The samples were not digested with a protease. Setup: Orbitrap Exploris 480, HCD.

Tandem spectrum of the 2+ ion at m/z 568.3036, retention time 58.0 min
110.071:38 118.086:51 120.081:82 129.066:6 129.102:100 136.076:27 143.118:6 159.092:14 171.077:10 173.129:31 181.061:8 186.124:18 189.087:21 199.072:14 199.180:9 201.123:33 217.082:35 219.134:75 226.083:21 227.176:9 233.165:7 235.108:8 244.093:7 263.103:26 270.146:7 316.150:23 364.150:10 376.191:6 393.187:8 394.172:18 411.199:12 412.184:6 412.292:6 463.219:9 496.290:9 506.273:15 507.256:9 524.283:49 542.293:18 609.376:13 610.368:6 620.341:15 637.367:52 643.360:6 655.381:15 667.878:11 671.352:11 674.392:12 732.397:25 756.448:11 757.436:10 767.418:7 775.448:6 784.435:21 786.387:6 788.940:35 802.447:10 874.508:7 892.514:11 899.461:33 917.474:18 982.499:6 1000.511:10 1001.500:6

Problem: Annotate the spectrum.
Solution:
118.086 y1
219.134 y2
892.514 y8
244.093 b2
542.293 b5
655.381 b6
802.447 b7
917.474 b8
201.123 y2-H2O
316.150 y3-H2O
463.219 y4-H2O
874.508 y8-H2O
226.083 b2-H2O
411.199 b4-H2O
412.184 b4-NH3
524.283 b5-H2O
637.367 b6-H2O
784.435 b7-H2O
899.461 b8-H2O
1000.511 b9-H2O
1001.500 b9-NH3
186.124 internal GK
189.087 internal DT-CO
199.072 internal DT-H2O
199.180 internal IL-CO
217.082 internal DT
227.176 internal IL
235.108 internal FD-CO
263.103 internal FD
364.150 internal FDT
412.292 internal GKIL
120.081 imm. F

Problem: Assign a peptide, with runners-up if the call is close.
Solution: ENGKILFDTV - 99%

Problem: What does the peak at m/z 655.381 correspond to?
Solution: The peak at m/z 655.381 is assigned to b6, which represents the first 6 residues (ENGKIL), charge 1+.

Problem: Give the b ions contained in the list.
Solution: b2, b5, b6, b7 and b8.

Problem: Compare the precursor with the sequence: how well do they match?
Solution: Error +0.5 ppm vs. calculated m/z 568.3033.

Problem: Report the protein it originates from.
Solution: Aldo-keto reductase family 1 member C1 (AKR1C1, Q04828, Homo sapiens), residues 133 to 142; number of other genes with the same peptide: 1.